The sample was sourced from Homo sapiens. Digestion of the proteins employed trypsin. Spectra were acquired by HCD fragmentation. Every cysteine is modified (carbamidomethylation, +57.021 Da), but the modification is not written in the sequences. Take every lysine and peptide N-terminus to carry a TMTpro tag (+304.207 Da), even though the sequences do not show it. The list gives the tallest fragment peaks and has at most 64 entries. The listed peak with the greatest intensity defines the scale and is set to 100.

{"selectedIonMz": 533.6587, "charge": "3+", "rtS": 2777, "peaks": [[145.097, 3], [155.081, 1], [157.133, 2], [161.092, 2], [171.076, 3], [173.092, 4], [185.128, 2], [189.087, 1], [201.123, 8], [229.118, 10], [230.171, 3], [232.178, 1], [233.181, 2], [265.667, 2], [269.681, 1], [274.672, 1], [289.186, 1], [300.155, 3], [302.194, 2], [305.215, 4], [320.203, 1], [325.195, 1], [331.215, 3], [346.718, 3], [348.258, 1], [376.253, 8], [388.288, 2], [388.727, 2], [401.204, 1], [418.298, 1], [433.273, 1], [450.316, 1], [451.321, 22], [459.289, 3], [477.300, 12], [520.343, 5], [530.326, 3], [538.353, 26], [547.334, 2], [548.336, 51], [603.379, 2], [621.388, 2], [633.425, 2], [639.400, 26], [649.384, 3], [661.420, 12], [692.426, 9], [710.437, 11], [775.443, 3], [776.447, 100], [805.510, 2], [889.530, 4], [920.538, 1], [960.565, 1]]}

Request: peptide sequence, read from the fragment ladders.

The precursor is at m/z 533.6587, its charge is 3+, and its neutral mass is 1597.954 Da.

Here is the y series, read from the C-terminus and starting from water plus a proton (19.018):
y1 451.321: +432.303 = K(+304.21)
y2 538.353: +87.032 = S
y3 639.400: +101.047 = T
y4 710.437: +71.037 = A
Remainder from the last y ion to MH+: 888.52 = a gap, left open

b series, N-terminal residue first, counted from a proton (1.007):
b1 376.253: +375.246 = A with the terminal +304.21
b2 477.300: +101.047 = T
b3 548.336: +71.036 = A
b4 661.420: +113.084 = L/I
b5 776.447: +115.027 = D
b6 889.530: +113.083 = L/I
b7 960.565: +71.035 = A
Between the last b ion and the whole peptide (MH+ - H2O): 620.39 = a gap, left open

The matched peptide is ATAIDIATSK, calculated mass 1597.954 Da. These steps cannot tell L from I.

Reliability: 99%
What each peak is: 451.321 -> y1, 538.353 -> y2, 269.681 -> y2^2, 639.400 -> y3, 320.203 -> y3^2, 710.437 -> y4, 376.253 -> b1, 477.300 -> b2, 548.336 -> b3, 661.420 -> b4, 776.447 -> b5, 889.530 -> b6, 960.565 -> b7, 621.388 -> y3-H2O, 692.426 -> y4-H2O, 346.718 -> y4-H2O^2, 805.510 -> y5-H2O, 920.538 -> y6-H2O, 459.289 -> b2-H2O, 530.326 -> b3-H2O, 348.258 -> a1, 520.343 -> a3, 633.425 -> a4, 145.097 -> int TA-CO, 155.081 -> int TA-H2O, 157.133 -> int AI-CO, 161.092 -> int TS-CO, 171.076 -> int TS-H2O, 173.092 -> int TA, 185.128 -> int AI, 189.087 -> int TS, 201.123 -> int ID-CO, 229.118 -> int ID, 300.155 -> int AID, 401.204 -> int TAID, 305.215 -> cleaved tag